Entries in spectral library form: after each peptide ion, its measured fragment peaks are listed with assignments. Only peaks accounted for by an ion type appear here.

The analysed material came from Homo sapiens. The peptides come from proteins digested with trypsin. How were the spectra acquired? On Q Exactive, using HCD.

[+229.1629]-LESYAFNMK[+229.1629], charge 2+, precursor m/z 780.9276
[
120.081;0.06 immonium F
136.076;0.07 immonium Y
230.170;1.00 tag ion
315.260;0.19 a1
343.254;0.25 b1
376.276;0.33 y1
444.302;0.09 a2
472.295;0.31 b2
507.315;0.18 y2
531.332;0.03 a3
559.328;0.20 b3
621.358;0.20 y3
694.396;0.16 a4
704.378;0.09 b4-H2O
722.392;0.24 b4
765.432;0.03 a5
768.428;0.17 y4
772.416;0.03 prec-NH3^2+
793.429;0.32 b5
839.464;0.16 y5
912.502;0.05 a6
940.494;0.14 b6
1002.526;0.08 y6
1054.541;0.13 b7
1089.551;0.11 y7
1185.577;0.04 b8
1218.597;0.12 y8
]
Estimated confidence: 99%